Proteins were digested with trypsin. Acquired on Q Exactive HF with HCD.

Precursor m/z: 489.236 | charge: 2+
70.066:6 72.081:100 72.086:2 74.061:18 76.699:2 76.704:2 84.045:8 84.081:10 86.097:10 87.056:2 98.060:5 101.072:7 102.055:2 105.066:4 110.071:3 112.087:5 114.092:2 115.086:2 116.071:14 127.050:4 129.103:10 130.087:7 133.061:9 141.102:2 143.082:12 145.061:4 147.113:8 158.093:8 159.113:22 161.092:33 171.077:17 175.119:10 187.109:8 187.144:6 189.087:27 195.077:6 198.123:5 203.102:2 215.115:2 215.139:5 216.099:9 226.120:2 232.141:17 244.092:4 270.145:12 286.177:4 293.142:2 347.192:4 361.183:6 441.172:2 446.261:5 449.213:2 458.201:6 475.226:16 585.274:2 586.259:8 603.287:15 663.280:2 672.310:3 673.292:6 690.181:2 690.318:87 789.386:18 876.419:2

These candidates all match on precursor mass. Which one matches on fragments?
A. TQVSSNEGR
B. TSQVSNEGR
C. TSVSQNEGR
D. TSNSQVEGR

C fits best. Looking at matched b and y ions, we get 5 for A, 7 for B, 9 for C and 6 for D.

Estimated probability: 99%
Interpreted peaks:
- imm V, 72.081
- a(1), 74.061
- imm E-H2O, 84.045
- imm N, 87.056
- imm Q, 101.072
- imm E, 102.055
- imm R-NH3, 112.087
- y(1)-NH3, 158.093
- internal SV-CO, 159.113
- a(2), 161.092
- b(2)-H2O, 171.077
- y(1), 175.119
- internal SV, 187.109
- b(2), 189.087
- y(2)-NH3, 215.115
- internal SQ, 216.099
- y(2), 232.141
- internal NE, 244.092
- b(3)-H2O, 270.145
- y(5)-H2O++, 293.142
- y(3), 361.183
- y(4)-NH3, 458.201
- y(4), 475.226
- y(5)-H2O, 585.274
- y(5)-NH3, 586.259
- y(5), 603.287
- y(6)-H2O, 672.310
- y(6)-NH3, 673.292
- y(6), 690.318
- y(7), 789.386
- y(8), 876.419